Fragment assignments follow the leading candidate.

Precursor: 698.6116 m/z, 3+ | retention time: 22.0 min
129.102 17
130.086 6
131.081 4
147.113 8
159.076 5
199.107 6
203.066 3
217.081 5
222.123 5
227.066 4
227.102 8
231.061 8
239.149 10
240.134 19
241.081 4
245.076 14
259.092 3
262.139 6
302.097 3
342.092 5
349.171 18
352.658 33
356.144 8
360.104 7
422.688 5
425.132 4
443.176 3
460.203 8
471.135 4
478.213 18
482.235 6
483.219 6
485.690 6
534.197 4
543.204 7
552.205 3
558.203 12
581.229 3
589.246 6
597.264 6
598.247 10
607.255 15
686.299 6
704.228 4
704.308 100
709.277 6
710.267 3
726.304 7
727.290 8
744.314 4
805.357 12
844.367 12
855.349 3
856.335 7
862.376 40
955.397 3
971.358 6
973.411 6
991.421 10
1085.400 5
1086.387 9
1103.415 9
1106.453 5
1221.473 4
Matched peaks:
m/z 129.102: y1-H2O
m/z 130.086: y1-NH3
m/z 131.081: internal GT-CO
m/z 147.113: y1
m/z 159.076: internal GT
m/z 199.107: internal TP
m/z 203.066: internal SD
m/z 217.081: internal ES
m/z 227.066: internal DE-H2O
m/z 227.102: internal PE
m/z 231.061: internal DD
m/z 239.149: b2-H2O
m/z 240.134: b2-NH3
m/z 241.081: internal EE-H2O
m/z 245.076: internal DE
m/z 259.092: internal EE
m/z 262.139: y2
m/z 302.097: internal DEG
m/z 342.092: internal DDE-H2O
m/z 349.171: y3
m/z 352.658: y6^2+
m/z 356.144: internal PEE
m/z 360.104: internal DDE
m/z 422.688: y8-H2O^2+
m/z 443.176: internal PEES
m/z 460.203: y4-H2O
m/z 478.213: y4
m/z 482.235: b4-H2O
m/z 483.219: b4-NH3
m/z 485.690: b8-H2O^2+
m/z 543.204: b9-H2O^2+
m/z 552.205: b9^2+
m/z 558.203: internal PEESD
m/z 589.246: y5-H2O
m/z 597.264: b5-H2O
m/z 598.247: b5-NH3
m/z 607.255: y5
m/z 686.299: y6-H2O
m/z 704.308: y6
m/z 726.304: b6-H2O
m/z 727.290: b6-NH3
m/z 744.314: b6
m/z 805.357: y7
m/z 844.367: y8-H2O
m/z 855.349: b7-H2O
m/z 856.335: b7-NH3
m/z 862.376: y8
m/z 971.358: b8-NH3
m/z 973.411: y9-H2O
m/z 991.421: y9
m/z 1085.400: b9-H2O
m/z 1086.387: b9-NH3
m/z 1103.415: b9
m/z 1106.453: y10
m/z 1221.473: y11
Peptide call: QKQDDEEDDEGTPEESDK (99%)
Elemental formula: C81H124N22O43 | Monoisotopic mass: 2092.8193 Da | Error: -3.0 ppm | Matched intensity: 94% | Bond coverage: 12 of 17 | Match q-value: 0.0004 | From protein: HMG box domain-containing protein (AXG93_777s1140, A0A176VRX4) | Stretches of unproven order: Q1-E6

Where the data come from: The sample under study is from Marchantia polymorpha. Protein digestion was performed with trypsin. Spectra from Orbitrap Exploris 480, fragmentation method HCD.